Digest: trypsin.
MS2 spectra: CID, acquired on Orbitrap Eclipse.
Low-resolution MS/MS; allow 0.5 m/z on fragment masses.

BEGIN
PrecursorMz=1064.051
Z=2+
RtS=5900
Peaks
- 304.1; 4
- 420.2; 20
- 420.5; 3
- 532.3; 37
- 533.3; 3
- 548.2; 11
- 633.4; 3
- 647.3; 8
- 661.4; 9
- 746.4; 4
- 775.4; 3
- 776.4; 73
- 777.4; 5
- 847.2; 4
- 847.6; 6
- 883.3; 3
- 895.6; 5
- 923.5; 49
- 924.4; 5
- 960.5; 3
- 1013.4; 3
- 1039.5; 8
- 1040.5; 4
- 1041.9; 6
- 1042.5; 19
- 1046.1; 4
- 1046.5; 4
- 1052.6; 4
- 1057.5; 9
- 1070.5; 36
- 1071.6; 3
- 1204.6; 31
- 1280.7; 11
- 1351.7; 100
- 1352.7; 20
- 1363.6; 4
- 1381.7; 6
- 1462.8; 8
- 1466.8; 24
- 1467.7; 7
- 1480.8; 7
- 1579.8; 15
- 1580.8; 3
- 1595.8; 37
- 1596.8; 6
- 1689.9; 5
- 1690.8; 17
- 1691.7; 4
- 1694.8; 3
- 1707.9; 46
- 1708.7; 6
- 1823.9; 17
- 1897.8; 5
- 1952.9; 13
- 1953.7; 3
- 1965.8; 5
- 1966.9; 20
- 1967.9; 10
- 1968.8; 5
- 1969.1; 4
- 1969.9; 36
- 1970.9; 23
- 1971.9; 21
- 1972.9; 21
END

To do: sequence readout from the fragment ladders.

Charge 2+ and m/z 1064.051 put the neutral mass of the precursor at 2126.087 Da.

y ions in order from the C-terminus, measured from water plus a proton (19.018):
y2 304.1: +285.1 = a gap consistent with E + R, or V + W
y4 532.3: +228.2 = a gap consistent with D + L/I, or E + V, or M + P, or N + N
y5 647.3: +115.0 = D
y6 746.4: +99.1 = V
y7 847.6: +101.2 = T
y8 960.5: +112.9 = L/I
y9 1057.5: +97.0 = P
y10 1204.6: +147.1 = F
y11 1351.7: +147.1 = F
y12 1466.8: +115.1 = D
y13 1579.8: +113.0 = L/I
y14 1707.9: +128.1 = Q
Last y -> MH+ (whole peptide): 419.2 = D with the terminal +304.21

b series, N-terminal end first, starting from the mass of a proton (1.007):
b1 420.2: +419.2 = D with the terminal +304.21
b2 548.2: +128.0 = Q
b3 661.4: +113.2 = L/I
b4 776.4: +115.0 = D
b5 923.5: +147.1 = F
b6 1070.5: +147.0 = F
b8 1280.7: +210.2 = a gap consistent with L/I + P
b9 1381.7: +101.0 = T
b10 1480.8: +99.1 = V
b11 1595.8: +115.0 = D
b12 1694.8: +99.0 = V
b13 1823.9: +129.1 = E
b14 1952.9: +129.0 = E
From the end of the b ladder to the whole peptide (MH+, less water): 156.2 = R

matched_peptide = (tmtpro)-DQLDFFPLTVDVEER; calculated_mass = 2126.086 Da. The ladders do not distinguish L from I.

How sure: 99%
Annotation:
304.1	y(2)
532.3	y(4)
647.3	y(5)
746.4	y(6)
847.6	y(7)
960.5	y(8)
1057.5	y(9)
1204.6	y(10)
1351.7	y(11)
1466.8	y(12)
1579.8	y(13)
1707.9	y(14)
420.2	b(1)
548.2	b(2)
661.4	b(3)
776.4	b(4)
923.5	b(5)
1070.5	b(6)
1280.7	b(8)
1381.7	b(9)
1480.8	b(10)
1595.8	b(11)
1694.8	b(12)
1823.9	b(13)
1952.9	b(14)
1039.5	y(9)-H2O
1689.9	y(14)-H2O
1690.8	y(14)-NH3
1052.6	b(6)-H2O
1363.6	b(9)-H2O
1462.8	b(10)-H2O
633.4	a(3)
895.6	a(5)
1042.5	a(6)
533.3	y(4) 13C
777.4	b(4) 13C
924.4	b(5) 13C
1071.6	b(6) 13C
1352.7	y(11) 13C
1467.7	y(12) 13C
1580.8	y(13) 13C
1596.8	b(11) 13C
1691.7	y(14)-NH3 13C
1708.7	y(14) 13C
1953.7	b(14) 13C